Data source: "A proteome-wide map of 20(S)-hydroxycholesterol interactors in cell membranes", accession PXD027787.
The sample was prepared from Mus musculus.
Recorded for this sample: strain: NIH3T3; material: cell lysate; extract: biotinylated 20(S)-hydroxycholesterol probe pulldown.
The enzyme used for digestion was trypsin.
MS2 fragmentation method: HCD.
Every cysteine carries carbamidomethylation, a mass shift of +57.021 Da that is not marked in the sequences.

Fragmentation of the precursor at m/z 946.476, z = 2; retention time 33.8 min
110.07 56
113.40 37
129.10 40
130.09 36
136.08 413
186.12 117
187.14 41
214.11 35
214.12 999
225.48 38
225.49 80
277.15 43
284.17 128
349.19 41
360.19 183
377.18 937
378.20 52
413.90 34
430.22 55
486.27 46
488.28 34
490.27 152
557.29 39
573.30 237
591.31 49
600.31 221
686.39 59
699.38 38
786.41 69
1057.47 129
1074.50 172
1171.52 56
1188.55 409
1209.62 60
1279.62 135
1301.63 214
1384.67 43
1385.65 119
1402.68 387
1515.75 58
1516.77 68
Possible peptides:
#1 [+43.0058]-AVYLTLNQCSVNTTHK (85%)
#2 none of these (15%)
Modifications: carbamylation on the N-terminus
Theoretical neutral mass: 1890.9258 Da
Intensity explained: 89%
Bonds covered: 11 of 15
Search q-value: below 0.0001
Protein match: V-type proton ATPase subunit a (Tcirg1, Q91W06)
Species: Mus musculus
Residues whose order the peaks leave open: A1-V2, Q8-C9, H15-K16
Ion assignments: imm(H) (110.07), y1-H2O (129.10), y1-NH3 (130.09), imm(Y) (136.08), a2 (186.12), b2 (214.12), internal-YL (277.15), y2 (284.17), a3 (349.19), internal-YLT-H2O (360.19), b3 (377.18), internal-YLT (378.20), y4 (486.27), b4 (490.27), b5-H2O (573.30), b5 (591.31), y5 (600.31), b6-H2O (686.39), y6 (699.38), y7 (786.41), y9-NH3 (1057.47), y9 (1074.50), y10-NH3 (1171.52), y10 (1188.55), y11 (1301.63), y12-H2O (1384.67), y12-NH3 (1385.65), y12 (1402.68), y13 (1515.75)